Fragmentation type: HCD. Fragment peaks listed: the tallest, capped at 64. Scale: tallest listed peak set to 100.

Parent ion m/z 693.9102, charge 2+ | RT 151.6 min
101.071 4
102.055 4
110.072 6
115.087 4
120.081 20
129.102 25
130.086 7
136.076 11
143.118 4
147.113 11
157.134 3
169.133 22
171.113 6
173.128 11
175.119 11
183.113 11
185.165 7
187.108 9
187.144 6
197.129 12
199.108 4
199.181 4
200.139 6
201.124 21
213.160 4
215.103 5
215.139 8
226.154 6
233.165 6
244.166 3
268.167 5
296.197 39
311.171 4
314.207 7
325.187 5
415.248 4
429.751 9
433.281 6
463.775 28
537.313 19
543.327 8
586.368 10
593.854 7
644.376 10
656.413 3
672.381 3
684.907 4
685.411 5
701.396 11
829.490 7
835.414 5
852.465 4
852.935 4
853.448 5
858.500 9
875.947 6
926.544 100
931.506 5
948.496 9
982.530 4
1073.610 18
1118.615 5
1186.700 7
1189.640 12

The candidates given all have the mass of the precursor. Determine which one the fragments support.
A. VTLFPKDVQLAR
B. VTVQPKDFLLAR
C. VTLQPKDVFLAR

A.

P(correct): 0.99
Identified fragments: {"immonium Q": 101.071, "immonium F": 120.081, "a2+": 173.128, "y1+": 175.119, "b2-H2O+": 183.113, "int(DV-CO)": 187.108, "int(TL-CO)": 187.144, "int(TL-H2O)": 197.129, "b2+": 201.124, "int(DV)": 215.103, "int(TL)": 215.139, "int(PK)": 226.154, "b3-H2O+": 296.197, "b3+": 314.207, "y7++": 415.248, "y8++": 463.775, "y9++": 537.313, "y5+": 586.368, "y10++": 593.854, "y11++": 644.376, "precursor-H2O++": 684.907, "precursor-H2O++ M+1": 685.411, "y6+": 701.396, "y7+": 829.490, "y8+": 926.544, "y9+": 1073.610, "y10+": 1186.700}